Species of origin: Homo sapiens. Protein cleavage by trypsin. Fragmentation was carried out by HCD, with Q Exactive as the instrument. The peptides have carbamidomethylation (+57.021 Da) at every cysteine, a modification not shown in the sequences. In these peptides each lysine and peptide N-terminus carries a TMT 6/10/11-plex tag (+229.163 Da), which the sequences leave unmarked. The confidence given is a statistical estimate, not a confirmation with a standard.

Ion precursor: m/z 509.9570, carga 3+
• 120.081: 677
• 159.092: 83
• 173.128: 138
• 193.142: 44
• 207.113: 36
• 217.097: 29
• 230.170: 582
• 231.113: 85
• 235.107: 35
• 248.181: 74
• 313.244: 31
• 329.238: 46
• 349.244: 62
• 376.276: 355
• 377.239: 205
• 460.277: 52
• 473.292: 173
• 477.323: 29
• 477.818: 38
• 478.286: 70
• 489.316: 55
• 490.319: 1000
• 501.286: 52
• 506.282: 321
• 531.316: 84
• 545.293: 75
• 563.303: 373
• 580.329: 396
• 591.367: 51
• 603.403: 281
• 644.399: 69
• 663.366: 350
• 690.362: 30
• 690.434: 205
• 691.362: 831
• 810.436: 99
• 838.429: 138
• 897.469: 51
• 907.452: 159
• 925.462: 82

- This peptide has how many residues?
  It contains 9 residues.

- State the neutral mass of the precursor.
  M = (m/z − 1.00728) × 3 = 1526.849 Da.

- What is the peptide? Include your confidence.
  FEGQFSINK [99%]

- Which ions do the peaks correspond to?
  376.276  y_1 +K
490.319  y_2 +N
603.403  y_3 +I
690.434  y_4 +S
377.239  b_1 +F
506.282  b_2 +E
563.303  b_3 +G
691.362  b_4 +Q
838.429  b_5 +F
925.462  b_6 +S
473.292  y_2-NH3
545.293  b_3-H2O
907.452  b_6-H2O
349.244  a_1
478.286  a_2
663.366  a_4
810.436  a_5
897.469  a_6
207.113  FS-CO internal
217.097  FS-H2O internal
235.107  FS internal
120.081  Imm-F
230.170  intact tag

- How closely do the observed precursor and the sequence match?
  The error is -0.5 ppm relative to the theoretical m/z of 509.9572.

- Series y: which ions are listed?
  y1, y2, y3 and y4.

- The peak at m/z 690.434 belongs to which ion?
  The signal at m/z 690.434 is annotated y_4: the last 4 residues (SINK), charge 1+.

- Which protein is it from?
  Endoplasmic reticulum-Golgi intermediate compartment protein 1 (ERGIC1, Q969X5), residues 117 to 125.